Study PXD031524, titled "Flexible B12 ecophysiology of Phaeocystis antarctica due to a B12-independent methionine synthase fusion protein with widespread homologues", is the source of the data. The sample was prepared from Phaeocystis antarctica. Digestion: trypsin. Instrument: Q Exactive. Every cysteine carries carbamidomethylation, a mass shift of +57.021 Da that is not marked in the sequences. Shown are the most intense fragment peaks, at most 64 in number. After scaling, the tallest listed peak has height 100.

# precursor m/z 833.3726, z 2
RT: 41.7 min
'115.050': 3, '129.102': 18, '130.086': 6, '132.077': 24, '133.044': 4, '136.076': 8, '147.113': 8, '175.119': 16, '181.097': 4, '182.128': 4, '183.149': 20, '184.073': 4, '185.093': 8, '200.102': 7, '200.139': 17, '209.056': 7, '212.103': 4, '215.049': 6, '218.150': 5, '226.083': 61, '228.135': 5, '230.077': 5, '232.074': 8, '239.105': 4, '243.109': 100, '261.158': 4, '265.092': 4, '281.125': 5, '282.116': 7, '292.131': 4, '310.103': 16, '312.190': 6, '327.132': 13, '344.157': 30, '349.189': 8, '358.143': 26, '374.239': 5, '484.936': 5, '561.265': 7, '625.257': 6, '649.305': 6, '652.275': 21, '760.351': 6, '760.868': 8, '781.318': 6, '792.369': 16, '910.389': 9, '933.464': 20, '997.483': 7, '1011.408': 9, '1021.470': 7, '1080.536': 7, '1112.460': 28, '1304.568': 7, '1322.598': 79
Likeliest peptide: NQTPITTEEGMDMAK
Estimated confidence: 90%
Modifications: none; Calculated monoisotopic mass: 1664.7386 Da; Explained intensity: 57%; Bond coverage: 9 of 14; Protein's organism: Phaeocystis antarctica; Residues the ladder does not order: N1-Q2, P4-I5, T7-E8, G10-D12
What each peak is:
'115.050': 3 [?], '129.102': 18 [y1-H2O], '130.086': 6 [y1-NH3], '132.077': 24 [?], '133.044': 4 [?], '136.076': 8 [?], '147.113': 8 [y1], '175.119': 16 [?], '181.097': 4 [?], '182.128': 4 [?], '183.149': 20 [?], '184.073': 4 [?], '185.093': 8 [?], '200.102': 7 [?], '200.139': 17 [y2-H2O], '209.056': 7 [?], '212.103': 4 [?], '215.049': 6 [?], '218.150': 5 [y2], '226.083': 61 [b2-NH3], '228.135': 5 [?], '230.077': 5 [?], '232.074': 8 [?], '239.105': 4 [?], '243.109': 100 [b2], '261.158': 4 [?], '265.092': 4 [?], '281.125': 5 [?], '282.116': 7 [?], '292.131': 4 [?], '310.103': 16 [?], '312.190': 6 [internal-TPI], '327.132': 13 [b3-NH3], '344.157': 30 [b3], '349.189': 8 [y3], '358.143': 26 [?], '374.239': 5 [?], '484.936': 5 [?], '561.265': 7 [?], '625.257': 6 [?], '649.305': 6 [?], '652.275': 21 [y6], '760.351': 6 [?], '760.868': 8 [?], '781.318': 6 [y7], '792.369': 16 [?], '910.389': 9 [?], '933.464': 20 [?], '997.483': 7 [?], '1011.408': 9 [y9], '1021.470': 7 [?], '1080.536': 7 [?], '1112.460': 28 [y10], '1304.568': 7 [y12-H2O], '1322.598': 79 [y12]